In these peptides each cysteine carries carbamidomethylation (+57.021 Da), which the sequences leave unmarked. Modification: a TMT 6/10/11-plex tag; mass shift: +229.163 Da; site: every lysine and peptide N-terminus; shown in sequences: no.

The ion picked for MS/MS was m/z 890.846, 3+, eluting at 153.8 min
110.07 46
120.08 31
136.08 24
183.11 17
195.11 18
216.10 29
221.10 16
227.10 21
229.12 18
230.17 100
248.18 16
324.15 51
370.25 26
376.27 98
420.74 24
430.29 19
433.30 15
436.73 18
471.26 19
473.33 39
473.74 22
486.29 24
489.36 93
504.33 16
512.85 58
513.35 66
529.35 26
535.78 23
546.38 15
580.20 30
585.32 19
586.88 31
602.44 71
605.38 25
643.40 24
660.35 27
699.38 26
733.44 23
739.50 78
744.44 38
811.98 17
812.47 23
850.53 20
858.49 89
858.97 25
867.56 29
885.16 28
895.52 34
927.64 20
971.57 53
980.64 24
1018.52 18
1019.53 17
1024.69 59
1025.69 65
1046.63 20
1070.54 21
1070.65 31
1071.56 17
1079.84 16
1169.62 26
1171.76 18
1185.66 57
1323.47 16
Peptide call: VTVNTNIVDLNDYLQHILK, high
Mods: only the fixed ones; Theoretical neutral mass: 2669.5158 Da; Cleavages seen: 14 of 18; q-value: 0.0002; Protein match: Coatomer subunit beta (COPB1, A0ABI7YNT6); Protein's organism: Felis catus; Order taken from the database: V1-T2, L10-Y13
Peak identities:
110.07 46 immonium H
120.08 31 unknown
136.08 24 immonium Y
183.11 17 unknown
195.11 18 unknown
216.10 29 NT internal
221.10 16 unknown
227.10 21 unknown
229.12 18 DL internal
230.17 100 tag ion
248.18 16 unknown
324.15 51 unknown
370.25 26 y4^2+
376.27 98 y1
420.74 24 unknown
430.29 19 b2
433.30 15 unknown
436.73 18 unknown
471.26 19 unknown
473.33 39 unknown
473.74 22 unknown
486.29 24 unknown
489.36 93 y2
504.33 16 unknown
512.85 58 unknown
513.35 66 unknown
529.35 26 b3
535.78 23 unknown
546.38 15 unknown
580.20 30 unknown
585.32 19 unknown
586.88 31 unknown
602.44 71 y3
605.38 25 unknown
643.40 24 b4
660.35 27 unknown
699.38 26 unknown
733.44 23 unknown
739.50 78 y4
744.44 38 b5
811.98 17 unknown
812.47 23 unknown
850.53 20 y5-NH3
858.49 89 b6
858.97 25 unknown
867.56 29 y5
885.16 28 precursor-NH3^3+
895.52 34 unknown
927.64 20 unknown
971.57 53 b7
980.64 24 y6
1018.52 18 unknown
1019.53 17 unknown
1024.69 59 unknown
1025.69 65 unknown
1046.63 20 unknown
1070.54 21 unknown
1070.65 31 b8
1071.56 17 unknown
1079.84 16 unknown
1169.62 26 unknown
1171.76 18 unknown
1185.66 57 b9
1323.47 16 unknown

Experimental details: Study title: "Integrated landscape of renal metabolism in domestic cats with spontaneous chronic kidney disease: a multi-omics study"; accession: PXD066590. Sample from Felis catus. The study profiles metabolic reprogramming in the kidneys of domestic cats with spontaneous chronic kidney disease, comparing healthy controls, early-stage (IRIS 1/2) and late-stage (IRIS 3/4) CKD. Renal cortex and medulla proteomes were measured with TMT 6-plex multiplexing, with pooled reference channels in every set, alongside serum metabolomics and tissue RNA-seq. Recorded for this sample: material: kidney cortex. The protease used was trypsin. Data acquired on Orbitrap Fusion Lumos.